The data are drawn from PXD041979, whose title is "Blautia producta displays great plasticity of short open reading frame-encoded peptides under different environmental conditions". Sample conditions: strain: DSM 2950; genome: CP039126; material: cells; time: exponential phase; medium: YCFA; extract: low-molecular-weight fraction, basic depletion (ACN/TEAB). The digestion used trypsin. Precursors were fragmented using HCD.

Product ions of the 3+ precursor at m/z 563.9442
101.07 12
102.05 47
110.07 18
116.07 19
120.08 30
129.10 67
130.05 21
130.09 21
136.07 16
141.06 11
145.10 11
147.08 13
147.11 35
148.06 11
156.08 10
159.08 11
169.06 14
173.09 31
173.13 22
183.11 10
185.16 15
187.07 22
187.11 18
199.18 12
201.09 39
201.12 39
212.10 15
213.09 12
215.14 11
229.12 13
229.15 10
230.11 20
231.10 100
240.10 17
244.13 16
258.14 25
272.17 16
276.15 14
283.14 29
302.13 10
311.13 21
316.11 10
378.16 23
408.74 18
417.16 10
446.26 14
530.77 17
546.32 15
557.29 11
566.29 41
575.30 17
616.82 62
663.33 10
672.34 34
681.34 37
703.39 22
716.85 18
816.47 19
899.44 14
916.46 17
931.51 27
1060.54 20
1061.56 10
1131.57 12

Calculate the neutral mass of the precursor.
Using (m/z − 1.00728) × 3, the mass is 1688.811 Da.

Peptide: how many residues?
A total of 16 residues.

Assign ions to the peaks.
147.11: y1; 276.15: y2; 446.26: y4; 575.30: y5; 703.39: y6; 816.47: y7; 408.74: y7++; 931.51: y8; 1060.54: y9; 530.77: y9++; 1131.57: y10; 566.29: y10++; 616.82: y11++; 681.34: y12++; 716.85: y13++; 187.07: b2; 129.10: y1-H2O; 130.09: y1-NH3; 258.14: y2-H2O; 557.29: y5-H2O; 672.34: y12-H2O++; 169.06: b2-H2O; 240.10: b3-H2O; 311.13: b4-H2O; 102.05: a1; 159.08: a2; 230.11: a3; 145.10: int. TA-CO; 173.09: int. TA; 201.09: int. AE; 201.12: int. DL-CO; 213.09: int. ET-H2O; 229.12: int. DL; 231.10: int. ET; 302.13: int. AET; 316.11: int. AED; 417.16: int. TAED

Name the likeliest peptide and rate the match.
EGAAETAEDLKEAVEK (confident, 99%)

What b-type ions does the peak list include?
b2.